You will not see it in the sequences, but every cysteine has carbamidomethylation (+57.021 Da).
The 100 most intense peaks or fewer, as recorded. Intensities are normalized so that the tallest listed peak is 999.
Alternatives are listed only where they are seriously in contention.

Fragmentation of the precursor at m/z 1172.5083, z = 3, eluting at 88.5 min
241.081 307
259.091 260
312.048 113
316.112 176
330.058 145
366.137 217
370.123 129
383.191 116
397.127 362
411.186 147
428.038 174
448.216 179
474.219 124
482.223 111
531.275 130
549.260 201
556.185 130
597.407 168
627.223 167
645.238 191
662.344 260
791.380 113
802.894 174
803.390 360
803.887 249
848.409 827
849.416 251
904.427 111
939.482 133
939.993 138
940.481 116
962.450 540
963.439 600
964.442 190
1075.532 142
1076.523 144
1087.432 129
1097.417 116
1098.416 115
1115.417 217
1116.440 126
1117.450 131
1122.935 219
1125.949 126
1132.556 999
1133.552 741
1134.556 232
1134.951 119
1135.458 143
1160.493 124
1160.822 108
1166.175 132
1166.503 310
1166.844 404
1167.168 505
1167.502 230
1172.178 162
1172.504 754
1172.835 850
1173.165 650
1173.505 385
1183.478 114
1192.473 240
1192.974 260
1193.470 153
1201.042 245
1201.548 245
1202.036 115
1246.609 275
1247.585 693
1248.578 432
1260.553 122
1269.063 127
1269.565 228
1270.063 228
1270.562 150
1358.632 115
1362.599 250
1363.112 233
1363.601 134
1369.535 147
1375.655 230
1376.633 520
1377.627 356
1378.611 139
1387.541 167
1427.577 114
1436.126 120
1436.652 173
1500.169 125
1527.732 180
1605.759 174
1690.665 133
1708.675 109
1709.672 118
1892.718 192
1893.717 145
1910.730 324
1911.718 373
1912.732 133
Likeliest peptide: EEEEGAFGEHGSQGTYSDTKEN(+0.98)GINGELTSADR - 99%
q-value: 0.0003
Protein match: Microtubule-associated protein 2 (Map2, P15146)
Organism: Rattus norvegicus
Measured neutral mass: 3514.503 Da
Residues the ladder does not order: G5-A6, G8-E9, G11-Q13, G14-Y16, S17-D18, T19-K20, S30-R33
Labelled peaks: 1132.556 = y(11) | 1172.835 = precursor^3+i | 848.409 = y(8) | 1172.504 = precursor^3 | 1133.552 = y(11)+i | 1247.585 = y(12) | 1173.165 = precursor^3+2i | 962.450 = y(9) | 1376.633 = y(13) | 1167.168 = precursor-H2O^3+2i | 1248.578 = y(12)+i | 1166.844 = precursor-H2O^3+i | 1173.505 = precursor^3+3i | 1911.718 = b(18)+i | 803.390 = y(15)^2 | 1377.627 = y(13)+i | 1910.730 = b(18) | 1166.503 = precursor-H2O^3 | 241.081 = b(2)-H2O | 259.091 = b(2) | 1192.974 = b(22)^2+i | 662.344 = y(6) | 849.416 = y(8)+i | 1362.599 = y(26)^2 | 803.887 = y(15)^2+i | 1201.548 = y(23)^2+i | 1201.042 = y(23)^2 | 1192.473 = b(22)^2 | 1363.112 = y(26)^2+i | 1134.556 = y(11)+2i | 1167.502 = precursor-H2O^3+3i | 1269.565 = y(24)^2 | 1270.063 = y(24)^2+i | 1115.417 = b(10) | 549.260 = y(5) | 1892.718 = b(18)-H2O | 645.238 = b(6) | 448.216 = y(4) | 316.112 = internal EEG | 1605.759 = y(15) | 627.223 = b(6)-H2O | 1387.541 = b(13) | 1193.470 = b(22)^2+2i | 1270.562 = y(24)^2+2i | 1369.535 = b(13)-H2O | 1893.717 = b(18)-H2O+i | 1135.458 = b(21)^2+i | 1075.532 = y(10) | 1690.665 = b(16)-H2O | 1912.732 = b(18)+2i | 556.185 = b(5)-H2O | 370.123 = b(3)-H2O | 1087.432 = a(10) | 1125.949 = b(21)-H2O^2 | 1500.169 = y(29)^2 | 474.219 = internal DTKE | 1260.553 = y(24)-H2O^2 | 1436.126 = y(27)^2 | 1134.951 = b(21)^2 | 1709.672 = b(16)+i | 1097.417 = b(10)-H2O | 1098.416 = b(10)-H2O+i | 1358.632 = y(13)-H2O | 1427.577 = b(27)^2 | 1183.478 = b(22)-H2O^2 | 791.380 = y(7) | 904.427 = y(17)^2 | 1708.675 = b(16)

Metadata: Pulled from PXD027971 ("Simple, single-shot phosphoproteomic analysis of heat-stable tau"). Species in the dataset: Macaca mulatta and Rattus norvegicus. Enzyme used for proteolysis: trypsin. Spectra were acquired on Q Exactive.